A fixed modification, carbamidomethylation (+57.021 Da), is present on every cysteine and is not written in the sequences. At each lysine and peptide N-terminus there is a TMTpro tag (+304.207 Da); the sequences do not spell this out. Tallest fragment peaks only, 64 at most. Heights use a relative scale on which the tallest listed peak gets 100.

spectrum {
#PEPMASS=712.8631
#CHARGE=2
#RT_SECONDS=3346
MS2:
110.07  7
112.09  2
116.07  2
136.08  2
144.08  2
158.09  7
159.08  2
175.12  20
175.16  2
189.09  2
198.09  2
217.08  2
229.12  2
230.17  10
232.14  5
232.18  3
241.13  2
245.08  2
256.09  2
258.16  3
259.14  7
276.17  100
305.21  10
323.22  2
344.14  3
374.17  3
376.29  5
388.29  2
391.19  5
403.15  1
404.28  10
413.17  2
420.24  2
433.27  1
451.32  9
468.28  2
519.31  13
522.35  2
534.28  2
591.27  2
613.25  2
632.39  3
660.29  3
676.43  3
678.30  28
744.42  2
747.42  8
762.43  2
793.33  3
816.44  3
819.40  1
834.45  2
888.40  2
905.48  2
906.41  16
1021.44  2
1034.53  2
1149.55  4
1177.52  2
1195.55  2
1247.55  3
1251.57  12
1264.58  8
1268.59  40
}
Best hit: VDLDSAEDTR (confidence 99%)
Mods: only the fixed ones
Molecular formula: C52[13C]7H98N14[15N]2O24
Theoretical neutral mass: 1423.7115 Da
Precursor mass error: +0.1 ppm
Share of listed intensity explained: 67%
Bond coverage: 9 of 9
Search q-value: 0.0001
Measured neutral mass: 1423.712 Da
Order taken from the database: none
Ion assignments: 112.09 R-NH3 immonium; 158.09 y1-NH3; 159.08 SA internal; 175.12 y1; 189.09 DT-CO internal; 217.08 DT internal; 229.12 DL internal; 245.08 ED internal; 258.16 y2-H2O; 259.14 y2-NH3; 276.17 y2; 305.21 whole tag; 344.14 DLD internal; 374.17 y3-NH3; 376.29 a1; 391.19 y3; 403.15 DSAE internal; 404.28 b1; 519.31 b2; 591.27 y5; 632.39 b3; 660.29 y6-H2O; 678.30 y6; 747.42 b4; 793.33 y7; 816.44 b5-H2O; 834.45 b5; 888.40 y8-H2O; 905.48 b6; 906.41 y8; 1021.44 y9; 1034.53 b7; 1149.55 b8

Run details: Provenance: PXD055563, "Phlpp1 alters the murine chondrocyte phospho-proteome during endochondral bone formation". The sample was obtained from Mus musculus. Recorded for this sample: material: chondrocytes; extract: total protein (unenriched); fraction: 10. Digest: trypsin. Acquisition instrument: Orbitrap Fusion Lumos.